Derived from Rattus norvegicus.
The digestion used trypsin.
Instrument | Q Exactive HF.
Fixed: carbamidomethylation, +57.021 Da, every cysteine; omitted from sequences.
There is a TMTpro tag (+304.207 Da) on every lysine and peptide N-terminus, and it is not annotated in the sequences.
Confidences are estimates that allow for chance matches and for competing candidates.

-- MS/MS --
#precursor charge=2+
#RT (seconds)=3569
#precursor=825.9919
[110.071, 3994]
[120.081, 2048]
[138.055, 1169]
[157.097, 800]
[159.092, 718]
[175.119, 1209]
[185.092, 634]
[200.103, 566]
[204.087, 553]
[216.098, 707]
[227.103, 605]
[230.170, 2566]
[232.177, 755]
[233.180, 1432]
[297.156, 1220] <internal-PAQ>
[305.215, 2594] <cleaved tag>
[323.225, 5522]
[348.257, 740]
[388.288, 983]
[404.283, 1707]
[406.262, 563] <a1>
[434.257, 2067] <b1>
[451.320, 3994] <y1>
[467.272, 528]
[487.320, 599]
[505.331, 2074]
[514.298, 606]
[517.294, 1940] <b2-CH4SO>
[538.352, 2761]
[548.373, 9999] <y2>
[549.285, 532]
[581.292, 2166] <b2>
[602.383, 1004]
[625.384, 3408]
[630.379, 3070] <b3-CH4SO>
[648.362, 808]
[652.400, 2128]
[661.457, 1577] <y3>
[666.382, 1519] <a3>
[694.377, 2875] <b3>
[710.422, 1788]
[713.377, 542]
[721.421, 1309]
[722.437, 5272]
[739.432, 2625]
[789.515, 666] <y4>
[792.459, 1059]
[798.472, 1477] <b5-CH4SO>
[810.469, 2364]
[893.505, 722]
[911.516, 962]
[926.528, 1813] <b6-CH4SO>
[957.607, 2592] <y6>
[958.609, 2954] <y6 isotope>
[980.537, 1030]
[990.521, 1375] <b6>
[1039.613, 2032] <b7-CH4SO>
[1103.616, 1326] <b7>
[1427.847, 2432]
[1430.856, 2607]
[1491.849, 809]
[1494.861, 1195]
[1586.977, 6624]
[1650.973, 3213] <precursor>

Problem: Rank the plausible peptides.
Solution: EM[+15.9949]IPAQLPK
Assignment confidence: secure, 99%

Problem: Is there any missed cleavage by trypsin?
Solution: None present.

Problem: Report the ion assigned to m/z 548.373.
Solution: At m/z 548.373: y2, corresponding to the last 2 residues (PK), charge 1+.